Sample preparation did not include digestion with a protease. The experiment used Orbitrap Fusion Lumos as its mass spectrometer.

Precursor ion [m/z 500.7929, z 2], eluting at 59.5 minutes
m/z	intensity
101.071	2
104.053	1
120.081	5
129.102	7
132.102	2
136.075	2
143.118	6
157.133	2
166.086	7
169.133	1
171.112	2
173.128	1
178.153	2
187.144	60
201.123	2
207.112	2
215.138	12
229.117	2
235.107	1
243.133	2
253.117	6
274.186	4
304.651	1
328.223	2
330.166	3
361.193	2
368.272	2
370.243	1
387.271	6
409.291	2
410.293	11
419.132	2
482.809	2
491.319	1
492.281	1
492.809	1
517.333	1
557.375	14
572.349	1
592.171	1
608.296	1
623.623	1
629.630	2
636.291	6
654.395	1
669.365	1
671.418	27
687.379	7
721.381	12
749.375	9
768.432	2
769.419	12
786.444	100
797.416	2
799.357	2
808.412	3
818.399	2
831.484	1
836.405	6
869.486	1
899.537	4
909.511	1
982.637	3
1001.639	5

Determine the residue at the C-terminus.
Valine (V).

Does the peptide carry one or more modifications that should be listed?
Nope.

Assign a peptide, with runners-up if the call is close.
- TLDNGIIRV | 0.99

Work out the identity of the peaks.
143.12 -> int GI-CO; 171.11 -> int GI; 187.14 -> a2+; 201.12 -> int LD-CO; 215.14 -> b2+; 229.12 -> int LD; 274.19 -> y2+; 330.17 -> b3+; 370.24 -> y3-NH3+; 387.27 -> y3+; 492.28 -> precursor-NH3++; 557.38 -> y5+; 654.40 -> y6-NH3+; 671.42 -> y6+; 768.43 -> y7-H2O+; 769.42 -> y7-NH3+; 786.44 -> y7+

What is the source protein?
Alpha-mannosidase 2C1 (MAN2C1, Q9NTJ4, Homo sapiens), residues 688 to 696.